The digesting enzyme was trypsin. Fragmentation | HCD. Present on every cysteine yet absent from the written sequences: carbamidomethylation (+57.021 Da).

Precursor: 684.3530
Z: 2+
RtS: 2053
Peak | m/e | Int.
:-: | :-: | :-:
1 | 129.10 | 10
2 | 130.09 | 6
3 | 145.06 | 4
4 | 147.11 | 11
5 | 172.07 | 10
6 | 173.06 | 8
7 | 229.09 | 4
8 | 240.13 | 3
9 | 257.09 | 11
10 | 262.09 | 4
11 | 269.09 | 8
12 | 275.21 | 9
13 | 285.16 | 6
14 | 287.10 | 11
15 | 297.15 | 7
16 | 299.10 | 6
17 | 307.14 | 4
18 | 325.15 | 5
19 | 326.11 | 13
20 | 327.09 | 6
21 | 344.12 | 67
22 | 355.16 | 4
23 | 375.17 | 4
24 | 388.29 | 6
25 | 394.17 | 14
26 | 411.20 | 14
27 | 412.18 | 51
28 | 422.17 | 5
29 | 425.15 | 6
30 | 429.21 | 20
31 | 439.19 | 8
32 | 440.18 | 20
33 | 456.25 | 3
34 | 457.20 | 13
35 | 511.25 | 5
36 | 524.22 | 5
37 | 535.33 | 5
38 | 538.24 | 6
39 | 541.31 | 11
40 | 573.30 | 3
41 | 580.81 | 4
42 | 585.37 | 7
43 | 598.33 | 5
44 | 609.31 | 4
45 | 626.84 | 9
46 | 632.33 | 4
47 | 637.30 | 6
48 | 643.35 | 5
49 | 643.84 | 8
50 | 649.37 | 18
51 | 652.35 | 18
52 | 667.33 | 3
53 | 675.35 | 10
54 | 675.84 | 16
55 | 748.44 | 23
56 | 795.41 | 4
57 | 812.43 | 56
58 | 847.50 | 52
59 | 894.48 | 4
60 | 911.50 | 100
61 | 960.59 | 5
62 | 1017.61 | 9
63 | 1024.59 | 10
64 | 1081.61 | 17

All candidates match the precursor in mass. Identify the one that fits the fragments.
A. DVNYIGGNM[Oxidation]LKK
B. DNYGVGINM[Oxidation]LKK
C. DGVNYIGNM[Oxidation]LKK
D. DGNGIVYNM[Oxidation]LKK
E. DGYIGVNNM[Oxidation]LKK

Candidate D: DGNGIVYNM[Oxidation]LKK. Ion matches (b and y): 6 for A, 6 for B, 8 for C, 17 for D and 8 for E.

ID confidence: 99%
Assignments: [(129.10, "y1-18"), (130.09, "y1-17"), (145.06, "a2"), (147.11, "y1"), (172.07, "int. GN"), (173.06, "b2"), (229.09, "int. GNG"), (262.09, "int. NM[Oxidation]"), (269.09, "b3-18"), (275.21, "y2"), (285.16, "int. NGI"), (287.10, "b3"), (326.11, "b4-18"), (327.09, "b4-17"), (344.12, "b4"), (375.17, "int. NM[Oxidation]L"), (388.29, "y3"), (425.15, "int. YNM[Oxidation]"), (429.21, "a5"), (439.19, "b5-18"), (440.18, "b5-17"), (456.25, "y7^2+"), (457.20, "b5"), (524.22, "int. VYNM[Oxidation]"), (535.33, "y4"), (541.31, "y9^2+"), (585.37, "y5-64"), (598.33, "y10^2+"), (626.84, "y11^2+"), (649.37, "y5"), (652.35, "parent-64^2+"), (675.35, "parent-18^2+"), (675.84, "parent-17^2+"), (748.44, "y6-64"), (795.41, "y6-17"), (812.43, "y6"), (847.50, "y7-64"), (894.48, "y7-17"), (911.50, "y7"), (960.59, "y8-64"), (1017.61, "y9-64"), (1024.59, "y8"), (1081.61, "y9")]